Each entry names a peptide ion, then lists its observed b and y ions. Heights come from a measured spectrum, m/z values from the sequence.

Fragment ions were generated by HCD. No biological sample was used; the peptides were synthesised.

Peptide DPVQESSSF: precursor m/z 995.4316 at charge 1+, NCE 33
```
166.086 Th / 5 [y1]
213.087 Th / 67 [b2]
253.118 Th / 21 [y2]
312.155 Th / 100 [b3]
340.150 Th / 7 [y3]
427.182 Th / 6 [y4]
440.214 Th / 99 [b4]
556.225 Th / 3 [y5]
569.257 Th / 74 [b5]
656.289 Th / 21 [b6]
684.284 Th / 9 [y6]
743.321 Th / 5 [b7]
830.353 Th / 3 [b8]
880.405 Th / 2 [y8]
```

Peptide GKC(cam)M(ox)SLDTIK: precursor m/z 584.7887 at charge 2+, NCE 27
```
147.113 Th / 58 [y1]
186.124 Th / 88 [b2]
260.197 Th / 15 [y2]
346.154 Th / 24 [b3]
347.157 Th / 2 [b6++]
361.245 Th / 45 [y3]
404.670 Th / 2 [b7++]
455.194 Th / 10 [b8++]
476.271 Th / 17 [y4]
492.230 Th / 52 [y8++]
493.190 Th / 7 [b4]
511.736 Th / 1 [b9++]
556.278 Th / 24 [y9++]
580.222 Th / 4 [b5]
589.356 Th / 10 [y5]
676.388 Th / 29 [y6]
693.306 Th / 7 [b6]
808.333 Th / 33 [b7]
823.423 Th / 33 [y7]
909.380 Th / 21 [b8]
983.454 Th / 100 [y8]
1022.465 Th / 28 [b9]
```

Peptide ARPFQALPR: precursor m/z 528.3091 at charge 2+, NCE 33
```
175.119 Th / 16 [y1]
228.146 Th / 32 [b2]
272.172 Th / 10 [y2]
300.666 Th / 3 [b5++]
336.185 Th / 6 [b6++]
366.214 Th / 1 [y6++]
385.256 Th / 3 [y3]
392.727 Th / 1 [b7++]
414.740 Th / 28 [y7++]
456.293 Th / 8 [y4]
472.267 Th / 2 [b4]
492.791 Th / 4 [y8++]
584.352 Th / 12 [y5]
600.325 Th / 3 [b5]
671.362 Th / 15 [b6]
731.420 Th / 7 [y6]
784.446 Th / 29 [b7]
828.473 Th / 100 [y7]
881.499 Th / 5 [b8]
```

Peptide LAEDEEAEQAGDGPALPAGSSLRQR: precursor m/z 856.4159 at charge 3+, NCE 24
```
175.119 Th / 2 [y1]
185.128 Th / 32 [b2]
230.143 Th / 1 [y3++]
303.178 Th / 1 [y2]
314.171 Th / 11 [b3]
330.201 Th / 2 [y5++]
373.717 Th / 2 [y6++]
402.228 Th / 6 [y7++]
429.198 Th / 11 [b4]
437.746 Th / 3 [y8++]
486.273 Th / 100 [y9++]
542.815 Th / 11 [y10++]
558.241 Th / 11 [b5]
578.333 Th / 1 [y11++]
626.860 Th / 9 [y12++]
655.370 Th / 67 [y13++]
687.283 Th / 12 [b6]
712.884 Th / 11 [y14++]
741.395 Th / 74 [y15++]
758.320 Th / 11 [b7]
776.913 Th / 60 [y16++]
840.942 Th / 52 [y17++]
887.363 Th / 10 [b8]
905.464 Th / 54 [y18++]
940.982 Th / 62 [y19++]
971.538 Th / 2 [y9]
1005.504 Th / 35 [y20++]
1015.421 Th / 9 [b9]
1070.025 Th / 18 [y21++]
1086.459 Th / 10 [b10]
1127.538 Th / 32 [y22++]
1143.480 Th / 1 [b11]
1192.060 Th / 35 [y23++]
1227.578 Th / 14 [y24++]
1258.507 Th / 3 [b12]
1309.734 Th / 1 [y13]
1315.528 Th / 1 [b13]
1412.581 Th / 1 [b14]
1483.618 Th / 1 [b15]
1596.702 Th / 4 [b16]
```

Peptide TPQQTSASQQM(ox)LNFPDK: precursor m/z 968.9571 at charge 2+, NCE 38
```
147.113 Th / 20 [y1]
199.108 Th / 17 [b2]
262.140 Th / 24 [y2]
327.166 Th / 14 [b3]
359.193 Th / 100 [y3]
455.225 Th / 21 [b4]
506.261 Th / 34 [y4]
556.273 Th / 4 [b5]
620.304 Th / 18 [y5]
714.342 Th / 4 [b7]
733.388 Th / 7 [y6]
880.423 Th / 4 [y7]
1057.491 Th / 4 [b10]
```

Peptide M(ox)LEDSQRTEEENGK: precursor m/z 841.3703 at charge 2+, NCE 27
```
147.113 Th / 17 [y1]
204.134 Th / 91 [y2]
261.127 Th / 54 [b2]
318.177 Th / 100 [y3]
390.169 Th / 57 [b3]
447.220 Th / 65 [y4]
505.196 Th / 85 [b4]
576.262 Th / 50 [y5]
589.276 Th / 72 [y10++]
646.789 Th / 49 [y11++]
682.785 Th / 14 [b11++]
711.311 Th / 86 [y12++]
768.318 Th / 27 [b13++]
1106.478 Th / 52 [b9]
1177.544 Th / 100 [y10]
1235.521 Th / 60 [b10]
1292.571 Th / 25 [y11]
1364.563 Th / 58 [b11]
1421.614 Th / 20 [y12]
1478.606 Th / 47 [b12]
1535.628 Th / 18 [b13]
```

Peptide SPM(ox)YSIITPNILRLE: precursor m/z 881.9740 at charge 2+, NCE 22
```
185.092 Th / 3 [b2]
261.145 Th / 2 [y2]
332.127 Th / 8 [b3]
417.246 Th / 13 [y3]
495.191 Th / 27 [b4]
530.330 Th / 16 [y4]
582.223 Th / 24 [b5]
643.414 Th / 3 [y5]
695.307 Th / 31 [b6]
716.414 Th / 2 [y12++]
751.905 Th / 18 [b13++]
757.457 Th / 2 [y6]
789.932 Th / 17 [y13++]
808.391 Th / 52 [b7]
838.458 Th / 15 [y14++]
854.509 Th / 100 [y7]
909.439 Th / 38 [b8]
955.557 Th / 79 [y8]
1006.491 Th / 1 [b9]
1068.641 Th / 60 [y9]
1120.534 Th / 1 [b10]
1181.725 Th / 17 [y10]
1233.618 Th / 4 [b11]
1268.757 Th / 19 [y11]
1346.702 Th / 4 [b12]
1431.821 Th / 9 [y12]
1578.856 Th / 2 [y13]
```

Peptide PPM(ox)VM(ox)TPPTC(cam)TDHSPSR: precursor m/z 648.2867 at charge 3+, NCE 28
```
175.119 Th / 14 [y1]
292.151 Th / 50 [y5++]
342.148 Th / 8 [b3]
349.664 Th / 13 [y6++]
359.204 Th / 36 [y3]
400.188 Th / 16 [y7++]
441.217 Th / 9 [b4]
446.236 Th / 52 [y4]
480.204 Th / 26 [y8++]
579.254 Th / 12 [y10++]
583.295 Th / 55 [y5]
588.252 Th / 11 [b5]
627.780 Th / 100 [y11++]
678.304 Th / 20 [y12++]
689.300 Th / 50 [b6]
698.322 Th / 32 [y6]
749.312 Th / 20 [b13++]
751.822 Th / 14 [y13++]
792.828 Th / 18 [b14++]
799.369 Th / 37 [y7]
801.356 Th / 16 [y14++]
923.400 Th / 10 [y16++]
959.400 Th / 26 [y8]
984.453 Th / 10 [b9]
1060.448 Th / 16 [y9]
1157.500 Th / 19 [y10]
1254.553 Th / 11 [y11]
1360.558 Th / 10 [b12]
```

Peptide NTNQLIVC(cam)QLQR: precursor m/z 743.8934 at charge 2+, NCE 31
```
175.119 Th / 11 [y1]
216.098 Th / 28 [b2]
303.178 Th / 10 [y2]
330.141 Th / 6 [b3]
416.262 Th / 7 [y3]
458.199 Th / 21 [b4]
515.297 Th / 1 [y8++]
544.320 Th / 11 [y4]
571.283 Th / 17 [b5]
684.367 Th / 4 [b6]
704.351 Th / 56 [y5]
783.436 Th / 1 [b7]
803.419 Th / 100 [y6]
916.503 Th / 99 [y7]
1029.587 Th / 55 [y8]
1157.646 Th / 23 [y9]
1271.689 Th / 13 [y10]
```

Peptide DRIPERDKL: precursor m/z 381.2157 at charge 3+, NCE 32
```
132.102 Th / 27 [y1]
260.197 Th / 5 [y2]
266.166 Th / 3 [y4++]
272.135 Th / 75 [b2]
379.214 Th / 13 [y6++]
384.212 Th / 34 [b6++]
385.219 Th / 39 [b3]
441.725 Th / 100 [b7++]
505.773 Th / 59 [b8++]
531.325 Th / 7 [y4]
611.315 Th / 19 [b5]
660.367 Th / 7 [y5]
757.420 Th / 16 [y6]
```